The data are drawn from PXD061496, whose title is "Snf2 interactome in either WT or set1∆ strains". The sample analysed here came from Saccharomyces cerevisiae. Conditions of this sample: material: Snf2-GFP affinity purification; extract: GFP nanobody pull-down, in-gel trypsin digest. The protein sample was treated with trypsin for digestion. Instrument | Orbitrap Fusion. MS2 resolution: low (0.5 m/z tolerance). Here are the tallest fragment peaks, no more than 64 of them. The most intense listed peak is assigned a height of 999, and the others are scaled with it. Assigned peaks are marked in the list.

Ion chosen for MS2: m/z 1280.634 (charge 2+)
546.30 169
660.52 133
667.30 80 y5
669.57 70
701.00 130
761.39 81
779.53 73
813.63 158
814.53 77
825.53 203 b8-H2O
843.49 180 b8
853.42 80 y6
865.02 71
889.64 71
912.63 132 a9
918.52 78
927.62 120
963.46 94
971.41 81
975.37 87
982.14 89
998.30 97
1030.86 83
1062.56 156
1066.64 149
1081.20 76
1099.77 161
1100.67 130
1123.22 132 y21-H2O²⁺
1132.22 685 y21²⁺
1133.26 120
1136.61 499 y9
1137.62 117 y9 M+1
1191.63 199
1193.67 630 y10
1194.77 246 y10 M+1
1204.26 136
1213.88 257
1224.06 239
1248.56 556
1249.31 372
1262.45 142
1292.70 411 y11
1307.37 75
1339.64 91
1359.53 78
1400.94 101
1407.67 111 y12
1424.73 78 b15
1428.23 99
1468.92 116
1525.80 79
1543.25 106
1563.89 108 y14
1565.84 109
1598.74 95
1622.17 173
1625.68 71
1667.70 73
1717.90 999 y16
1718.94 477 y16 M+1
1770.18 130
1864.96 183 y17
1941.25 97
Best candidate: TPVPSTLM[+15.9949]PGGVDVGPSVE[+57.0215]SYELR
Probability correct: 0.35